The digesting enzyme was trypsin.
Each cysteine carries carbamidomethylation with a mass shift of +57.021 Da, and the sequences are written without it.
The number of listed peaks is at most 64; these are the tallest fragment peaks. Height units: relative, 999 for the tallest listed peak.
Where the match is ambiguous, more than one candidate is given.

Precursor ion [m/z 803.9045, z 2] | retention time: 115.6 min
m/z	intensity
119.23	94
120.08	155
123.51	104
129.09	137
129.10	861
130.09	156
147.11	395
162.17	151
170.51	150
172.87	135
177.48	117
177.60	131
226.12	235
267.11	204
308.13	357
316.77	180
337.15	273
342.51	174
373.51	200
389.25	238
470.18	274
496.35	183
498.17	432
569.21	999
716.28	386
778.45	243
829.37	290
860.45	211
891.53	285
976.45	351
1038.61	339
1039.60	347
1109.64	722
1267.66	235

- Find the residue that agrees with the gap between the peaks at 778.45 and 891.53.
  The two peaks differ by 113.08; this matches leucine or isoleucine (L/I), residue mass 113.08.

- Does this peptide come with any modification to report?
  No modifications to list.

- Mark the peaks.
  147.11 y1, 389.25 y3, 778.45 y6, 891.53 y7, 1038.61 y8, 1109.64 y9, 498.17 b4, 569.21 b5, 716.28 b6, 829.37 b7, 976.45 b8, 129.10 y1-H2O, 130.09 y1-NH3, 470.18 a4, 267.11 EH internal, 120.08 immonium F, 1039.60 y8 iso1

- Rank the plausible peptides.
  ACEHAFLFLENKK - very high, 99%

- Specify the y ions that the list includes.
  y1, y3, y6, y7, y8 and y9.

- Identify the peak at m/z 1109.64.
  The ion observed at m/z 1109.64 is y9. It represents the last 9 residues (AFLFLENKK), charge 1+.

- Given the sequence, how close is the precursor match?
  The error is -1.8 ppm, given a calculated m/z of 803.9060.